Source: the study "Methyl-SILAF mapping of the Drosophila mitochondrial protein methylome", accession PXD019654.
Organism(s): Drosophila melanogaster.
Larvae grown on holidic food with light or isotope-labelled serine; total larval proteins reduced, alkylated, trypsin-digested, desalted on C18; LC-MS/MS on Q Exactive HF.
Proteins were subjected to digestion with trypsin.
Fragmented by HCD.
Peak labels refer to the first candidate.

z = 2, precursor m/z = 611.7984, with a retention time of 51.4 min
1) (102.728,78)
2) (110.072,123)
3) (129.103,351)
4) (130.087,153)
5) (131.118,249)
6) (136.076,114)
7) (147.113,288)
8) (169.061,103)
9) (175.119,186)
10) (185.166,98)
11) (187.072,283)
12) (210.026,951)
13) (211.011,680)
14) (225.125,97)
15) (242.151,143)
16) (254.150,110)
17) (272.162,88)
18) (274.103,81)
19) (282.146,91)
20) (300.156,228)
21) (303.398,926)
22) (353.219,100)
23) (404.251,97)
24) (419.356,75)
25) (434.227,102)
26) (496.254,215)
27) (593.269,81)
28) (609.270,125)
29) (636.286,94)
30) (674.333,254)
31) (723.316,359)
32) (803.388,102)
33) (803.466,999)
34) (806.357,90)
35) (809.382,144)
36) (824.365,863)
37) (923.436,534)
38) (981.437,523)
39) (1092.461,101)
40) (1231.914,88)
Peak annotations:
  147.113 y1
  434.227 y4
  636.286 y6
  723.316 y7
  824.365 y8
  923.436 y9
  187.072 b2
  300.156 b3
  674.333 b7
  129.103 y1-H2O
  130.087 y1-NH3
  806.357 y8-H2O
  169.061 b2-H2O
  282.146 b3-H2O
  272.162 a3
  274.103 int SDA
Peptide candidates:
* EGIVTSSDASEK | 99%
PTMs: none; Theoretical neutral mass: 1221.5725 Da; Matched intensity: 38%; From protein: Heat shock protein 75 kDa, mitochondrial (Trap1, A1Z6L9); Organism: Drosophila melanogaster